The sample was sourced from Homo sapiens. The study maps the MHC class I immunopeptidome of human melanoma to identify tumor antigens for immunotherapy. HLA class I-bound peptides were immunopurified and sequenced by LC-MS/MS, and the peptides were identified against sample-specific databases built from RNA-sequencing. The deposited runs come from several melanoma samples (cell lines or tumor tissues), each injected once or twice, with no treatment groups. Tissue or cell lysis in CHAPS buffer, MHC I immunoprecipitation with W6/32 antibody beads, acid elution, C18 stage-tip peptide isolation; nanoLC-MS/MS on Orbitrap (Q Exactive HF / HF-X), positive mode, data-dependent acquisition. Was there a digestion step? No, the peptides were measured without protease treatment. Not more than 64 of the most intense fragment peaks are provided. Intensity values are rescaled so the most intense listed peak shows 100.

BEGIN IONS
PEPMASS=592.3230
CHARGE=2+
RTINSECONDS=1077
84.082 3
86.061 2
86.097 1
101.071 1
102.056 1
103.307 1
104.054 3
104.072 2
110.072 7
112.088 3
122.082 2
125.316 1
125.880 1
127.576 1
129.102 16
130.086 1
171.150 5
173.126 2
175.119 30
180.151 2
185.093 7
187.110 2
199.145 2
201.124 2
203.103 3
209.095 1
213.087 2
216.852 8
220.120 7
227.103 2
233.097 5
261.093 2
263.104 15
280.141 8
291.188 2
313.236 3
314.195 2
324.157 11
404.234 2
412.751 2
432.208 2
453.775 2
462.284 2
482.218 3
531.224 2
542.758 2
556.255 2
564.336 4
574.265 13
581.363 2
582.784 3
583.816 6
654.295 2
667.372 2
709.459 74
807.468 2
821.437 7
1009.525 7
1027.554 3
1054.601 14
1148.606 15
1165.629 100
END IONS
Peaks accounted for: 175.119 = y1 +R, 581.363 = y4 +HIR, 291.188 = y4++, 709.459 = y5 +K, 412.751 = y6++ +D, 462.284 = y7++ +V, 1054.601 = y8 +M, 261.093 = b2 +EM, 1009.525 = b8, 314.195 = y2-NH3, 564.336 = y4-NH3, 807.468 = y6-NH3, 404.234 = y6-NH3++, 453.775 = y7-NH3++, 102.056 = a1, 233.097 = a2, 583.816 = prec-NH3++, 84.082 = K-NH3 immonium, 86.097 = L/I immonium, 104.054 = M immonium, 110.072 = H immonium, 112.088 = R-NH3 immonium
Candidate peptides: {"EMVDKHIRR": 0.99}
Modifications: none
Elemental formula: C49H86N18O14S
Mass error: +1.9 ppm
Matched intensity: 40%
Bond coverage: 6 of 8
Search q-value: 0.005
Order not shown by the fragments: H6-R8